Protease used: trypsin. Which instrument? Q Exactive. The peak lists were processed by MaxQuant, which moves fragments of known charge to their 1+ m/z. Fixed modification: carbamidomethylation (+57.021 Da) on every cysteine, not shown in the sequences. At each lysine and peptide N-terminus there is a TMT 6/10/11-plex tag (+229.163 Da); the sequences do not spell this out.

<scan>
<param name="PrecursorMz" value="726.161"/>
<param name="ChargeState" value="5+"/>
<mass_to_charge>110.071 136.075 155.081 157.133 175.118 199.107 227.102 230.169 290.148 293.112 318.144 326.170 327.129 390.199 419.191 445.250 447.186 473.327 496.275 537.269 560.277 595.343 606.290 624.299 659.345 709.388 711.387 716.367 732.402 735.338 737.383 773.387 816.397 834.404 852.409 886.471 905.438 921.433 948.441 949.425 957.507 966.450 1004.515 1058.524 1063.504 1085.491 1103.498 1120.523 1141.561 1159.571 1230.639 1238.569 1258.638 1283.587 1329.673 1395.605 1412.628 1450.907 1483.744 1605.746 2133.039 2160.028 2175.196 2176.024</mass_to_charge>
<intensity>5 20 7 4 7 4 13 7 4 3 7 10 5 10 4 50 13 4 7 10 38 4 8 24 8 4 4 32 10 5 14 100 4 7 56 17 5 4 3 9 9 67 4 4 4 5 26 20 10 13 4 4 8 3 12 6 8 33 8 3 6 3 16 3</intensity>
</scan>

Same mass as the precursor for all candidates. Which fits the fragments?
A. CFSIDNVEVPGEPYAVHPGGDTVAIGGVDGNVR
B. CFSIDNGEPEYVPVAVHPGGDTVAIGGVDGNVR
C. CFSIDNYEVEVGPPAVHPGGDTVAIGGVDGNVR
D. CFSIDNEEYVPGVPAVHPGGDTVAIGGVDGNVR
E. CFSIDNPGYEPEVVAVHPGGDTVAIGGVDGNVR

Answer E: CFSIDNPGYEPEVVAVHPGGDTVAIGGVDGNVR. Matched b and y ion counts: 16 for A, 16 for B, 16 for C, 16 for D and 20 for E.

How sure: very high
Identified fragments: 110.07 -> imm. H | 136.08 -> imm. Y | 155.08 -> int. PG | 175.12 -> y(1) | 199.11 -> int. EP-CO | 227.10 -> int. EP | 230.17 -> intact tag | 293.11 -> int. YE | 318.14 -> int. PGY | 326.17 -> int. PEV | 327.13 -> int. DNP | 390.20 -> b(1) | 445.25 -> y(4) | 447.19 -> int. PGYE | 496.28 -> int. PEVVA | 537.27 -> b(2) | 560.28 -> y(5) | 595.34 -> int. PEVVAV | 606.29 -> b(3)-H2O | 624.30 -> b(3) | 659.35 -> y(6) | 709.39 -> a(4) | 716.37 -> y(7) | 737.38 -> b(4) | 773.39 -> y(8) | 834.40 -> b(5)-H2O | 852.41 -> b(5) | 886.47 -> y(9) | 948.44 -> b(6)-H2O | 949.43 -> b(6)-NH3 | 957.51 -> y(10) | 966.45 -> b(6) | 1063.50 -> b(7) | 1103.50 -> b(8)-NH3 | 1120.52 -> b(8) | 1283.59 -> b(9) | 1329.67 -> y(14) | 1395.61 -> b(10)-NH3 | 1412.63 -> b(10) | 1483.74 -> y(16)